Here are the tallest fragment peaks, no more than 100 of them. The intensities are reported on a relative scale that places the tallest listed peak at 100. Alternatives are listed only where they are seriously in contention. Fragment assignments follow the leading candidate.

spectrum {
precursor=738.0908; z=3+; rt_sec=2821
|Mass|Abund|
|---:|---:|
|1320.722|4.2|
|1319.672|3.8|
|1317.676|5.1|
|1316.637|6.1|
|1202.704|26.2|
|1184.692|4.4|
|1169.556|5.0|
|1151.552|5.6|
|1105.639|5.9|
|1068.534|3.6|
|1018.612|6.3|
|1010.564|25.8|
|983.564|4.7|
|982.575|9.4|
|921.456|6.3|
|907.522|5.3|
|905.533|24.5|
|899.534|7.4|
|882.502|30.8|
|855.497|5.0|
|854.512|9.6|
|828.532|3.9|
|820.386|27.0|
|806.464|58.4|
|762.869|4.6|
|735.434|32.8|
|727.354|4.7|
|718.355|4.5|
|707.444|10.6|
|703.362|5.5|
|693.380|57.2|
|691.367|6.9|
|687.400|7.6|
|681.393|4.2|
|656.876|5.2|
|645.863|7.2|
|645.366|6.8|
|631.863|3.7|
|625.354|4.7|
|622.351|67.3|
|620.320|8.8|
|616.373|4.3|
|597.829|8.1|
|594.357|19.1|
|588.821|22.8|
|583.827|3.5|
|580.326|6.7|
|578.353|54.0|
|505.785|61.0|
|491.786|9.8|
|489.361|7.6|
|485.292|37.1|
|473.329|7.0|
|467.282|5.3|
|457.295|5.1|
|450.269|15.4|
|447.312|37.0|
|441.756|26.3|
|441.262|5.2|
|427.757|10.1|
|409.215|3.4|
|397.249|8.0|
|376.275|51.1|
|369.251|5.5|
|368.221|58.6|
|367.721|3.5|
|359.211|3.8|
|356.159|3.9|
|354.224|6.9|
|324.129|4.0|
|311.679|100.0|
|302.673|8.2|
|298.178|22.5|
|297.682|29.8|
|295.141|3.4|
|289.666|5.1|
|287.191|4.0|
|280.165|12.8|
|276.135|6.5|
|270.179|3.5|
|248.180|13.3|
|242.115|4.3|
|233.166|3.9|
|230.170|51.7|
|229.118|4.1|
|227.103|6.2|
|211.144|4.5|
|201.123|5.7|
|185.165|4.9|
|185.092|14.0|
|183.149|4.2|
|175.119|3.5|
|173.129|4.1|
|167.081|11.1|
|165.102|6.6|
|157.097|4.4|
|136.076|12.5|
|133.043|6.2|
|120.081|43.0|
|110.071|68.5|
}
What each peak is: 110.071 imm. H, 120.081 imm. F, 157.097 internal-PS-28, 167.081 internal-PS-18, 173.129 internal-SL-28, 185.092 internal-PS, 201.123 internal-SL, 229.118 internal-LD, 230.170 cleaved tag, 276.135 internal-FQ, 280.165 internal-PSL-18, 287.191 b1, 298.178 internal-PSL, 302.673 b4-18^2, 311.679 b4^2, 368.221 b5^2, 376.275 y1, 441.756 b6^2, 447.312 y2, 457.295 a3, 467.282 b3-18, 485.292 b3, 505.785 b7^2, 578.353 y3, 588.821 b9-18^2, 594.357 a4, 597.829 b9^2, 622.351 b4, 625.354 internal-PSLVLD, 645.366 b10-18^2, 645.863 b10-18^2 13C, 656.876 y10-18^2, 693.380 y4, 707.444 a5, 735.434 b5, 806.464 y5, 854.512 a6, 882.502 b6, 905.533 y6, 1010.564 b7, 1018.612 y7, 1105.639 y8, 1184.692 y9-18, 1202.704 y9
Peptide: [TMT6plex]-GPTHLFQPSLVLDMAK[TMT6plex] (confidence 99%)
Error: +0.6 ppm
Bond coverage: 14 of 15
Species: Homo sapiens
Cleavage: one end was not made by the enzyme

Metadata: The sample was sourced from Homo sapiens. Recorded for this sample: material: vitreous humor. Cleavage enzyme: trypsin. How were the spectra acquired? On Orbitrap Exploris 480, using HCD.